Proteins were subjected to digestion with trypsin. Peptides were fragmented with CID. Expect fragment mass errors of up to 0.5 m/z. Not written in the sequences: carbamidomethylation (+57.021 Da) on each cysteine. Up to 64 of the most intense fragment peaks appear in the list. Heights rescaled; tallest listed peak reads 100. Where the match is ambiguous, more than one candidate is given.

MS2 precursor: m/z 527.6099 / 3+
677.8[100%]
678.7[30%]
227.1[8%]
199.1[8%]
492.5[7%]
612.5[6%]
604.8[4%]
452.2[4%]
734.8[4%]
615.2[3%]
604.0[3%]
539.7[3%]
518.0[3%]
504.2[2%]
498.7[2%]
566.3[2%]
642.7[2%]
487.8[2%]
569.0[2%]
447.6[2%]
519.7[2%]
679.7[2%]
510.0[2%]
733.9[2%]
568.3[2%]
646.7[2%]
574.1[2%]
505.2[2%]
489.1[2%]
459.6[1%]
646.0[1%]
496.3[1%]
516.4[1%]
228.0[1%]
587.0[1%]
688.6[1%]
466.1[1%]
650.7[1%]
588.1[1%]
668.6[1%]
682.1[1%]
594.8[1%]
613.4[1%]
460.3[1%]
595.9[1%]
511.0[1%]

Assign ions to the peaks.
mz,ion
504.2,y8(2+)
539.7,y9(2+)
677.8,y11(2+)
227.1,b2
199.1,a2

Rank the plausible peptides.
1. LLFEALTYSHVCK 99%

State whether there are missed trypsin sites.
No, none.

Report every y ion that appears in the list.
y8, y9 and y11.